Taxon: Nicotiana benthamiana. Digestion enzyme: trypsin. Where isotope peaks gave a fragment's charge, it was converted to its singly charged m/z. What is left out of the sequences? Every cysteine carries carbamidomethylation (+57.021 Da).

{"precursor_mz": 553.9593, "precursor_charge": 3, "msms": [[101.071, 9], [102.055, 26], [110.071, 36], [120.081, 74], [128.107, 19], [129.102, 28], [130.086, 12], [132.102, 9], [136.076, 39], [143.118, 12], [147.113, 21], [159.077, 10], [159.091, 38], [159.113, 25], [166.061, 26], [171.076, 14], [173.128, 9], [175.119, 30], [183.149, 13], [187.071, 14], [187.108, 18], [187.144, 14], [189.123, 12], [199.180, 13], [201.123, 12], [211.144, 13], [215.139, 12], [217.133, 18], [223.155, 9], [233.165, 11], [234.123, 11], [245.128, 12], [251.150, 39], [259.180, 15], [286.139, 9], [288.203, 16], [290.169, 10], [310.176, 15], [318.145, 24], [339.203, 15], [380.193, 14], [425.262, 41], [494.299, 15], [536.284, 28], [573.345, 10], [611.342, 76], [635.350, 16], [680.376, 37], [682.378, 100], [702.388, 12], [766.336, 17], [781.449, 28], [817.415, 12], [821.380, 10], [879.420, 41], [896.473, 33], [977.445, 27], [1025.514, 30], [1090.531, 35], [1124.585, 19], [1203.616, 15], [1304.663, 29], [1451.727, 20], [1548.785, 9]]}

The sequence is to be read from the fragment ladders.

The precursor at m/z 553.9593, charge 3+, has a neutral mass of 1658.856 Da.

With water plus a proton (19.018) as the starting point, the y ladder from the C-terminus reads:
y1 175.119: +156.101 = R
y2 288.203: +113.084 = L/I
y3 425.262: +137.059 = H
y4 611.342: +186.080 = W
y5 682.378: +71.036 = A
y6 781.449: +99.071 = V
y7 896.473: +115.024 = D
y8 1025.514: +129.041 = E
y9 1124.585: +99.071 = V
Delta (MH+ - last y): 535.28 = an unresolved gap

Series: b; read from: N-terminus; start: a proton (1.007):
b2 251.150: +250.143 = a mass that would fit H + L/I
b3 380.193: +129.043 = E
b 536.284: +156.091 = a mass that would fit R, or G + V
b 635.350: +99.066 = V
b 879.420: +244.070 = a mass that would fit D + E, or M(+15.99) + P

Together the steps give [gap 250.143]E[gap 156.091]VEDVAWHLR, with each open stretch written as its mass. L stands for leucine or isoleucine, which have the same mass.

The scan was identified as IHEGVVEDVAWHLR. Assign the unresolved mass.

250.143: IH, 250.143 by calculation
156.091: GV, 156.090 by calculation
Its calculated mass is 1658.853 Da, and the precursor gives 1658.856.

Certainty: firm
Fragment ions: 102.055 = imm(E) | 110.071 = imm(H) | 159.077 = internal-EG-CO | 159.091 = imm(W) | 175.119 = y1 | 187.071 = internal-EG | 223.155 = a2 | 251.150 = b2 | 286.139 = internal-EGV | 288.203 = y2 | 380.193 = b3 | 425.262 = y3 | 536.284 = b5 | 611.342 = y4 | 635.350 = b6 | 682.378 = y5 | 781.449 = y6 | 879.420 = b8 | 896.473 = y7 | 1025.514 = y8 | 1124.585 = y9